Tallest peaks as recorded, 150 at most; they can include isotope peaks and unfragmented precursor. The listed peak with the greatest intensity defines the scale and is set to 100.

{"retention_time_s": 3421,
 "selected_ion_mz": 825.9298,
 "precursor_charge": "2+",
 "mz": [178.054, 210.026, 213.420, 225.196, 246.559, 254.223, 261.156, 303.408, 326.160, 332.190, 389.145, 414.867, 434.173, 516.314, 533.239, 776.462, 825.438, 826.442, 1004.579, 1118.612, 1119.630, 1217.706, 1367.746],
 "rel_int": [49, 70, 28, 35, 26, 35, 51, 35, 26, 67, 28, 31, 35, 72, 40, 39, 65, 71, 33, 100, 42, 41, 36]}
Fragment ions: 261.156: y2+ +NK, 332.190: y3+ +A, 516.314: y5+ +AI, 776.462: y7+ +FL, 1004.579: y9+ +DI, 1118.612: y10+ +N, 1217.706: y11+ +V, 434.173: b4+, 533.239: b5+ +V
Match: TAM[Oxidation]NVNDIFLAIANK
Match confidence: 99%
Alternatives: none found
Mods: oxidation on M3; Error: +0.2 ppm; Explained intensity: 45%; Backbone bonds with an ion: 7 of 14; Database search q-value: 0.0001; Observed mass: 1649.845 Da

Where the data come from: Digestion was done with trypsin. Fragment spectra were generated by HCD and measured on Q Exactive.